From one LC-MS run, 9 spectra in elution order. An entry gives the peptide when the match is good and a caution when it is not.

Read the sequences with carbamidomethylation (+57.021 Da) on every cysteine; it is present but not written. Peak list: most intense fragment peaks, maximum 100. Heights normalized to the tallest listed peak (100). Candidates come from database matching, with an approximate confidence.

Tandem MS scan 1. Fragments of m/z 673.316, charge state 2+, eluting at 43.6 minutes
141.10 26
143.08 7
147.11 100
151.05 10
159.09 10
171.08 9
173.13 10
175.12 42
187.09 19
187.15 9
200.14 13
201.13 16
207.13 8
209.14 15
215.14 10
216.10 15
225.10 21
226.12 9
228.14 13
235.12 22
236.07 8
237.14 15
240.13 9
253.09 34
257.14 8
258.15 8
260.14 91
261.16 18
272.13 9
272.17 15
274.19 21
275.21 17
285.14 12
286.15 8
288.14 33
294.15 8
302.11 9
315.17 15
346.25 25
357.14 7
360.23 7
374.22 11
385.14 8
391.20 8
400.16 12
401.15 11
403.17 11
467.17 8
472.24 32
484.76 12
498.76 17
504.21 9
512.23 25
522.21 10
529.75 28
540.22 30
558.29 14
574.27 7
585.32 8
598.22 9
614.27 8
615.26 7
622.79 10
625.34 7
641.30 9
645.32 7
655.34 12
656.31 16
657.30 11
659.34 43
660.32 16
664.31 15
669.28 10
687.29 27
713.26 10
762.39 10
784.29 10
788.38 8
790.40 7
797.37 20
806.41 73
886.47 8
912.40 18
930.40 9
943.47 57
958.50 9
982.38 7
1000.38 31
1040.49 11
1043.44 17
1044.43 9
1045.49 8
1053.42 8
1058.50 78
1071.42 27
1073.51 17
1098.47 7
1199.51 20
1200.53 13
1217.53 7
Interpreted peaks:
y1 147.11
y2 275.21
y3 346.25
y5 558.29
y6 659.34
y7 806.41
y8 943.47
y8²⁺ 472.24
y9 1058.50
y9²⁺ 529.75
y10²⁺ 622.79
b2 288.14
b3 403.17
b4 540.22
b5 687.29
b8 1000.38
b9 1071.42
b10 1199.51
y9-H2O 1040.49
y10-NH3²⁺ 614.27
b4-H2O 522.21
b5-H2O 669.28
b8-H2O 982.38
b9-H2O 1053.42
a2 260.14
a4 512.23
parent-H2O²⁺ 664.31
internal AK 200.14
internal DH-CO 225.10
internal DH 253.09
internal HF-CO 257.14
internal HF 285.14
internal WD 302.11
internal DAK 315.17
internal TD(-h2o)DA 385.14
internal DHF 400.16
imm(W) 159.09
Peptide candidates:
- TWDHFTD(-h2o)DAKK 0.45
- TWDHFTDD(-h2o)AKK 0.40
- TWDHFT(-h2o)DDAKK 0.10
The fragments leave the site open.
Organism: Bombyx mori

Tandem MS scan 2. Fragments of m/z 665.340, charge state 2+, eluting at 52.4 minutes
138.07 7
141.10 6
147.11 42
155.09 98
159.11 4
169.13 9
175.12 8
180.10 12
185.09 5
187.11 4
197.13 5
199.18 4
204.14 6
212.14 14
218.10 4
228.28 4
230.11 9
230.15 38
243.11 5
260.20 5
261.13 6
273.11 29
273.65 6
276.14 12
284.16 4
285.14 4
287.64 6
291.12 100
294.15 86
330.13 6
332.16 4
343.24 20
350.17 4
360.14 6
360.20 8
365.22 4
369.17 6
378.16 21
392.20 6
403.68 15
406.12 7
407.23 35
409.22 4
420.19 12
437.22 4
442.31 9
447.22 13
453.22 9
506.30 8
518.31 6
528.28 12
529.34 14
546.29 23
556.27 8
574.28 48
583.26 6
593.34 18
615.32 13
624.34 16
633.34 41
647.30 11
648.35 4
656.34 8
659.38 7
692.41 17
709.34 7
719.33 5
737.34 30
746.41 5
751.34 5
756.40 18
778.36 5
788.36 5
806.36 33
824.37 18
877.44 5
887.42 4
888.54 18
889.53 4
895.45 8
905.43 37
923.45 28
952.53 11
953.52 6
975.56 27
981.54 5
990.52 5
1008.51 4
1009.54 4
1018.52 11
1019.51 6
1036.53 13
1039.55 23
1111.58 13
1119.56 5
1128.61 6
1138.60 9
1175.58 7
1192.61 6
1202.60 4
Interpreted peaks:
y1 147.11
y2 294.15
y3 407.23
y4 506.30
y5 593.34
y6 756.40
y8 952.53
y9 1039.55
y10 1192.61
b2 291.12
b3 378.16
b5 574.28
b5²⁺ 287.64
b6 737.34
b6²⁺ 369.17
b7 824.37
b8 923.45
b9 1036.53
y2-CH4SO 230.15
y2-H2O 276.14
y3-CH4SO 343.24
y4-CH4SO 442.31
y6-CH4SO 692.41
y9-CH4SO 975.56
y10-CH4SO 1128.61
y10-NH3 1175.58
b2-H2O 273.11
b3-H2O 360.14
b5-H2O 556.27
b6-H2O 719.33
b7-H2O 806.36
b7-H2O²⁺ 403.68
b8-H2O 905.43
b8-H2O²⁺ 453.22
b9-H2O 1018.52
b10-CH4SO 1119.56
a6 709.34
a8 895.45
parent-CH4SO²⁺ 633.34
parent-H2O²⁺ 656.34
internal SV-CO 159.11
internal PV-CO 169.13
internal SP 185.09
internal SV 187.11
internal PV 197.13
internal IM(ox) 261.13
internal SPV 284.16
internal VYS-H2O 332.16
internal VYS 350.17
internal PVY 360.20
internal H(ox)SPV 437.22
internal SPVY 447.22
internal PVYSVI 659.38
Peptide candidates:
- HH(ox)SPVYSVIM(ox)K 0.85
Organism: Bombyx mori
Order taken from the database: P4-V5

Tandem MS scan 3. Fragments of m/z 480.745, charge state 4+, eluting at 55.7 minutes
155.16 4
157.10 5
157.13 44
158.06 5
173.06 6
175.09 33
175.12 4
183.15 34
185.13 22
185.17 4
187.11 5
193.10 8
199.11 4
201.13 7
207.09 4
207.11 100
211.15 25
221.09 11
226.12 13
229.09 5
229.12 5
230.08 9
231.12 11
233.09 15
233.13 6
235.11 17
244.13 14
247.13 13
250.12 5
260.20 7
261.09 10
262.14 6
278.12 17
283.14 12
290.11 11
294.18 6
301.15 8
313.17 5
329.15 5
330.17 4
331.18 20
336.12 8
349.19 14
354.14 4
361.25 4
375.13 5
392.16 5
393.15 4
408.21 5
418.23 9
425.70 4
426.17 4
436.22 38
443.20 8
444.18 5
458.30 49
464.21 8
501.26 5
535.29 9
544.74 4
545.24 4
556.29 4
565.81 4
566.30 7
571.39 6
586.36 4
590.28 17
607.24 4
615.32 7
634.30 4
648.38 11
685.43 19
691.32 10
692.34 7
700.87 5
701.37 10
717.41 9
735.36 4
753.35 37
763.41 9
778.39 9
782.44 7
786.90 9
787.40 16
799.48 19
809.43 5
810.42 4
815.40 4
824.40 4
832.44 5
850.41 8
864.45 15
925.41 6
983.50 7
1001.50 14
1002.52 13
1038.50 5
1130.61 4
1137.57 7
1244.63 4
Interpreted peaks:
y2 349.19
y3 436.22
y4 535.29
y5 648.38
y6 763.41
y7 864.45
y8 1001.50
y8²⁺ 501.26
y10 1244.63
y12²⁺ 700.87
y14²⁺ 786.90
b2 185.13
y2-H2O 331.18
y8-H2O 983.50
y9-H2O²⁺ 556.29
y14-NH3²⁺ 778.39
b10-H2O 1038.50
a2 157.13
internal GDG 230.08
internal GDGV 329.15
internal TDL 330.17
internal YGD 336.12
internal HTD 354.14
Peptide candidates:
- IAYGDGVDKHTDLVSW(ox)K 0.75

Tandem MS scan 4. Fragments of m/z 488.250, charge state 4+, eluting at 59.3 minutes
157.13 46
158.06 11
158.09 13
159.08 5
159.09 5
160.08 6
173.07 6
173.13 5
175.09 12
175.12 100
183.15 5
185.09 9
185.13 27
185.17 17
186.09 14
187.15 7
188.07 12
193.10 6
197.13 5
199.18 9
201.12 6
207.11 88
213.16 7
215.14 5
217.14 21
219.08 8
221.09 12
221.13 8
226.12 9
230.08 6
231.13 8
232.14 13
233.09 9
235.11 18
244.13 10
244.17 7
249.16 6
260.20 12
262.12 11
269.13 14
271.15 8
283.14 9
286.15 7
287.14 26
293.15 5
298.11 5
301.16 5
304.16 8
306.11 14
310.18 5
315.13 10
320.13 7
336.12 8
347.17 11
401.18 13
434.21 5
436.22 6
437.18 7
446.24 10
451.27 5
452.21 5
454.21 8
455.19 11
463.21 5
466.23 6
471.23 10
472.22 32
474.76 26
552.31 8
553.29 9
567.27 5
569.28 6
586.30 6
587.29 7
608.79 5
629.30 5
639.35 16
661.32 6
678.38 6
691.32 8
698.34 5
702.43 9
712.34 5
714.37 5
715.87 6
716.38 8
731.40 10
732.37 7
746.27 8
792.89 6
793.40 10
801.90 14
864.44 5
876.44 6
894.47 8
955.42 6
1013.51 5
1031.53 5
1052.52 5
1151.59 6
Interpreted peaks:
y3 452.21
y6 793.40
y7 894.47
y8 1031.53
y12²⁺ 715.87
y14²⁺ 801.90
b2 185.13
y2-H2O 347.17
y3-H2O 434.21
y7-H2O 876.44
y8-H2O 1013.51
y10-NH3²⁺ 629.30
y14-H2O²⁺ 792.89
a2 157.13
imm(W) 159.09
y12²⁺+i 716.38
Peptide candidates:
- IAYGDGVDKHTELVSW(diox)K 0.40

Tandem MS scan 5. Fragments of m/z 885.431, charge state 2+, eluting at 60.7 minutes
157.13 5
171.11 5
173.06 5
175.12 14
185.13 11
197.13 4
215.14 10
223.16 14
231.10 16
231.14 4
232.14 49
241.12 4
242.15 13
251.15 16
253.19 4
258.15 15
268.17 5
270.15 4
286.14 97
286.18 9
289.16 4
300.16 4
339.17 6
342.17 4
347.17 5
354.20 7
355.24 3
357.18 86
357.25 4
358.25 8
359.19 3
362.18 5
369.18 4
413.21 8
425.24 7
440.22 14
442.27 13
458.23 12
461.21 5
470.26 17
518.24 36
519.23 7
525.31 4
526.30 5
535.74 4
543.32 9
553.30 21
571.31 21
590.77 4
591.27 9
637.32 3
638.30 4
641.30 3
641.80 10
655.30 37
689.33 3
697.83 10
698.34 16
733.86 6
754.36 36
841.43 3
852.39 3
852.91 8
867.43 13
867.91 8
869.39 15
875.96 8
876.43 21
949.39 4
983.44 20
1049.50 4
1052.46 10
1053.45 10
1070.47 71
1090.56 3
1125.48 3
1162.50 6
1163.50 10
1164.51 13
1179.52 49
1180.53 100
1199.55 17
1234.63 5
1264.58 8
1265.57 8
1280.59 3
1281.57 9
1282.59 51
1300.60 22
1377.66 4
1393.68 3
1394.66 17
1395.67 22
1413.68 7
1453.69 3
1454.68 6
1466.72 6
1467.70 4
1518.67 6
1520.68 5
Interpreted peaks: none
Peptide candidates: no reliable match

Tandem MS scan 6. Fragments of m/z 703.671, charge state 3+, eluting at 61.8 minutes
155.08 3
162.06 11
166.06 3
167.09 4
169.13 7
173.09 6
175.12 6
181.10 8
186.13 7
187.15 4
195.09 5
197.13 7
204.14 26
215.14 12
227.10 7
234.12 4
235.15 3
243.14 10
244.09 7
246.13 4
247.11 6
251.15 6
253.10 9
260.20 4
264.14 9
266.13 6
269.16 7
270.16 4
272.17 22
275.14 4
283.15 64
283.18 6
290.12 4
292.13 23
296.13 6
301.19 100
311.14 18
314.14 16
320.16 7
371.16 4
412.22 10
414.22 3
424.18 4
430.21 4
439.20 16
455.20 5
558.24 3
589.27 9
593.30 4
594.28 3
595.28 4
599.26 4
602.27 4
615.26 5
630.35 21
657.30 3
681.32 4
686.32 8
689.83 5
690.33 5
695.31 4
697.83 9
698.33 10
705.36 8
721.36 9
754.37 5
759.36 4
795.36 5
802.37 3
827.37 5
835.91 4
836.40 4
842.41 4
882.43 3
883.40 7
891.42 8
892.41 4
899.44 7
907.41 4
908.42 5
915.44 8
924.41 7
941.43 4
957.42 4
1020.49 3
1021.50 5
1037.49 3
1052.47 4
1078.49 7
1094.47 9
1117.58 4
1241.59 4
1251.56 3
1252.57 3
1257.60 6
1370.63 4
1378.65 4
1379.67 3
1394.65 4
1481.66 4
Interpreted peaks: none
Peptide candidates: unassigned

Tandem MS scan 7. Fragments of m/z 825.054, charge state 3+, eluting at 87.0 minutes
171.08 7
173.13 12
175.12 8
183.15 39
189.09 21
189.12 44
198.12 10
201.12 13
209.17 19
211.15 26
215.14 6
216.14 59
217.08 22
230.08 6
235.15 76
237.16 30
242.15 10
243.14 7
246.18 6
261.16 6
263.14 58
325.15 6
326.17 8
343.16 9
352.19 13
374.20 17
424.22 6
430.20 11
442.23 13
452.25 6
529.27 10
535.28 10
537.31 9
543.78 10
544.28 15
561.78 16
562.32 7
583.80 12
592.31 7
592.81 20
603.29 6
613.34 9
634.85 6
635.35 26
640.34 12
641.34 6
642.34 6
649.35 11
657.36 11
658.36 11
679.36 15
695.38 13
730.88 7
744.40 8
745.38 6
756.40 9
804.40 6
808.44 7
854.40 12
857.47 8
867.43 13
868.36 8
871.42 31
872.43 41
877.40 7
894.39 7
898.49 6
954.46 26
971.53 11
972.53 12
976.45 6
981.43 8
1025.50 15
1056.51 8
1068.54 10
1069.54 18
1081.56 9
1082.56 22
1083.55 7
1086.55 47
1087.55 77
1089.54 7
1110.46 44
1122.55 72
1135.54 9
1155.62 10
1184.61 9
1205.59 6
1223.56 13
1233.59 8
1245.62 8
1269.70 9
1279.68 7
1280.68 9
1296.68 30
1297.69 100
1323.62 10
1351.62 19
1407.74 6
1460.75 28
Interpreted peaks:
y2 246.18
y4 537.31
y6 695.38
y8 867.43
y9 954.46
y10 1025.50
y11 1122.55
y11²⁺ 561.78
b2 217.08
b9 981.43
b10 1110.46
b11 1223.56
b12 1351.62
y12-NH3 1233.59
a2 189.09
a12 1323.62
Peptide candidates:
- SESGQDLEIEIQPASGDSAYQVK plus a sodium ion in place of a proton (+21.982 Da), site not determined 0.90

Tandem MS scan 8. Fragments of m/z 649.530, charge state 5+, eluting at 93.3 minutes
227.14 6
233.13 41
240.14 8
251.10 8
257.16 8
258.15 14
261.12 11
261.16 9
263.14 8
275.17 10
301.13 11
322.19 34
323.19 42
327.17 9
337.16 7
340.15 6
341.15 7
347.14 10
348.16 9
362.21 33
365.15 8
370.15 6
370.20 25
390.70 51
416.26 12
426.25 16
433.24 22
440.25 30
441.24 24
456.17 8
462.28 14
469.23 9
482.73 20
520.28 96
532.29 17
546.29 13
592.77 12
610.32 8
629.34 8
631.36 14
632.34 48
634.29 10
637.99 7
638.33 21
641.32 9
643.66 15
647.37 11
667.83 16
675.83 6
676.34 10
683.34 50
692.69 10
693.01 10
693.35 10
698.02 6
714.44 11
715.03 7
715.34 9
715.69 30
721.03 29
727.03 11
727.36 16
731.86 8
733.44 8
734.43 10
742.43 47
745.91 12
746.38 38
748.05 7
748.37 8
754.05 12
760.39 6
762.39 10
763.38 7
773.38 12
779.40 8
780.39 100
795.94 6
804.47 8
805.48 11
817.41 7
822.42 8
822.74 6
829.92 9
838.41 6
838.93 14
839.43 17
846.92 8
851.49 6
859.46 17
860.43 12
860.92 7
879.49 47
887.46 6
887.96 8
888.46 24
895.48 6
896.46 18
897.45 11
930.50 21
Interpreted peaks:
y2 275.17
y3 362.21
y4 433.24
y5 520.28
y6 683.34
y7 780.39
y7²⁺ 390.70
b4 532.29
b6 742.43
b7 879.49
b7²⁺ 440.25
b9²⁺ 546.29
b10²⁺ 610.32
b11²⁺ 667.83
b12²⁺ 731.86
b14²⁺ 838.93
b15²⁺ 888.46
b16³⁺ 638.33
y2-H2O 257.16
y2-NH3 258.15
y7-H2O 762.39
y8-H2O²⁺ 482.73
b13-H2O²⁺ 773.38
b14-H2O²⁺ 829.92
a7 851.49
internal PY-CO 233.13
internal YS 251.10
internal PY 261.12
internal HY 301.13
internal PDQ 341.15
internal PYS 348.16
internal PDQD 456.17
internal PYSASQ 634.29
b14²⁺+i 839.43
Peptide candidates:
- FRVEPLHPDQDQTLVHYSVW(ox)PYSASQK 0.45
- FRVEPLHPDQDQTLVH(ox)YSVWPYSASQK 0.25
The fragments leave the site open.

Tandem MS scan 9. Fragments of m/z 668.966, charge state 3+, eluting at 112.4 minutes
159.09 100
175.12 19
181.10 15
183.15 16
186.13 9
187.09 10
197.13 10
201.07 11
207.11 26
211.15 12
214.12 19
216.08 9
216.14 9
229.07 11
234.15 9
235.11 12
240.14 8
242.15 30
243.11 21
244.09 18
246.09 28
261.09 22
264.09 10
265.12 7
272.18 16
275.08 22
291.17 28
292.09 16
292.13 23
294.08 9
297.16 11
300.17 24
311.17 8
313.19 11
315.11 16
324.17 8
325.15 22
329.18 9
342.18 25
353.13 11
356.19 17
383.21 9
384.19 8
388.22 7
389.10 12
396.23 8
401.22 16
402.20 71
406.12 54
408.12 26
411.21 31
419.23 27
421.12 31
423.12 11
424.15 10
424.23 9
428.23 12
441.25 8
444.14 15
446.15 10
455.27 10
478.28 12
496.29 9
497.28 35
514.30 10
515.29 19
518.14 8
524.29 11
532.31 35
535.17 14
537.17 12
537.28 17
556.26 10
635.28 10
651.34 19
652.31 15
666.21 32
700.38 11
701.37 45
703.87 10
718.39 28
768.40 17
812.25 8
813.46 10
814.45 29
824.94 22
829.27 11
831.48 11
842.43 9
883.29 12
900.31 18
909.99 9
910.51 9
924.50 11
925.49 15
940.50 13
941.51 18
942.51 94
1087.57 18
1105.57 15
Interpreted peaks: none
Peptide candidates: no confident match

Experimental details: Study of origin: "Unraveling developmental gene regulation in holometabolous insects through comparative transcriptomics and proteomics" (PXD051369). The origin of the sample is Bombyx mori. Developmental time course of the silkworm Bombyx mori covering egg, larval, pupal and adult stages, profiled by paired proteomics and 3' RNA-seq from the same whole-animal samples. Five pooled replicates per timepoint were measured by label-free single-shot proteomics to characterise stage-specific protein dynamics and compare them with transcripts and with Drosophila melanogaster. Experimental condition: material: whole animal; time: egg, freshly laid (white); stage: egg. The digest was prepared with trypsin. Spectra from Orbitrap Exploris 480, fragmentation method HCD.